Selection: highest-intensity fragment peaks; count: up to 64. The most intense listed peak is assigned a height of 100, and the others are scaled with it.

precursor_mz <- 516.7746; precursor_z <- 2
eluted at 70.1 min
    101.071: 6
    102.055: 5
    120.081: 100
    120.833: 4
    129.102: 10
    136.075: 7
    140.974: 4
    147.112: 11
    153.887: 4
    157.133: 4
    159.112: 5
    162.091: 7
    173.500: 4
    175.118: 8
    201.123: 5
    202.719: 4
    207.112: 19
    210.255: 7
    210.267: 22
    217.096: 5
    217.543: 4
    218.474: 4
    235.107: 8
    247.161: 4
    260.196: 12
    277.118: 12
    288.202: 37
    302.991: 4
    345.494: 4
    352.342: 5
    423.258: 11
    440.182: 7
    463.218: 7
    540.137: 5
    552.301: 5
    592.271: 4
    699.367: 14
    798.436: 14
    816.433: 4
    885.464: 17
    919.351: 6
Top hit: FSVFEYLK [99%]
Chemical formula: C52H73N9O13
Theoretical neutral mass: 1031.5328 Da
Intensity explained: 63%
Measured neutral mass: 1031.535 Da
Residues whose order the peaks leave open: none
Fragment matches: immonium E = 102.055, immonium F = 120.081, y1-18 = 129.102, immonium Y = 136.075, y1 = 147.112, a2 = 207.112, b2-18 = 217.096, b2 = 235.107, y2 = 260.196, FE internal = 277.118, y3 = 423.258, FEY internal = 440.182, SVFE internal = 463.218, y4 = 552.301, b5-18 = 592.271, y5 = 699.367, y6 = 798.436, y7 = 885.464

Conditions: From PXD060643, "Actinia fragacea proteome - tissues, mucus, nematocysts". In terms of species, the sample is from Actinia fragacea. The peptides result from digestion with trypsin. Run on Q Exactive HF.